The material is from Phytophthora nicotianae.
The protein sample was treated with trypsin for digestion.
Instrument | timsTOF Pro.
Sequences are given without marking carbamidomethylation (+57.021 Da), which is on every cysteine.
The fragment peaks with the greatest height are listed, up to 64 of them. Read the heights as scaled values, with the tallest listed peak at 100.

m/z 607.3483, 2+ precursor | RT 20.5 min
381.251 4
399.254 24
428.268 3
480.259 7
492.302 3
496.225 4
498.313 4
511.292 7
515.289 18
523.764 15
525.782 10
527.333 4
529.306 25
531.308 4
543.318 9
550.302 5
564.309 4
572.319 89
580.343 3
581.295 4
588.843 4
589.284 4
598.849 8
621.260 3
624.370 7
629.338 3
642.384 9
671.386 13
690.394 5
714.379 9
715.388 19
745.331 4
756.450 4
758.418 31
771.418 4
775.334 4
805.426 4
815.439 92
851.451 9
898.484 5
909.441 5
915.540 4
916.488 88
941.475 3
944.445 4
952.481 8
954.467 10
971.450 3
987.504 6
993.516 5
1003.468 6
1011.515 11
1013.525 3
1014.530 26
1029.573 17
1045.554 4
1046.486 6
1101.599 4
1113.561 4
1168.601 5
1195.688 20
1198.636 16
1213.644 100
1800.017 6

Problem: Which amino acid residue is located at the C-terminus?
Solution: R (arginine).

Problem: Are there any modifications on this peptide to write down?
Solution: No, nothing to report.

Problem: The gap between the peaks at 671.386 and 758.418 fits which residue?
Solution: The match is serine (S): gap 87.032, residue mass 87.032.

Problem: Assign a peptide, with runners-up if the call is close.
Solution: LALTGSVPAAGTR (confidence 99%)

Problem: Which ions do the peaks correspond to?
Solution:
ion	m/z
y6	572.32
y7	671.39
y8	758.42
y9	815.44
y10	916.49
y11	1029.57
y11++	515.29
b6	543.32
b7	642.38
y10-H2O	898.48
b4-H2O	381.25
b7-H2O	624.37

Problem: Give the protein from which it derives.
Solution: HEAT repeat-containing protein 5B (AM587_10010541, A0A0W8CN50), residues 2343 to 2355 (shared; other genes: 2).

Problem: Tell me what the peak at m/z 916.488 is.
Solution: For m/z 916.488, the assignment is y10: the last 10 residues (TGSVPAAGTR), charge 1+.

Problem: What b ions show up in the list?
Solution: b6 and b7.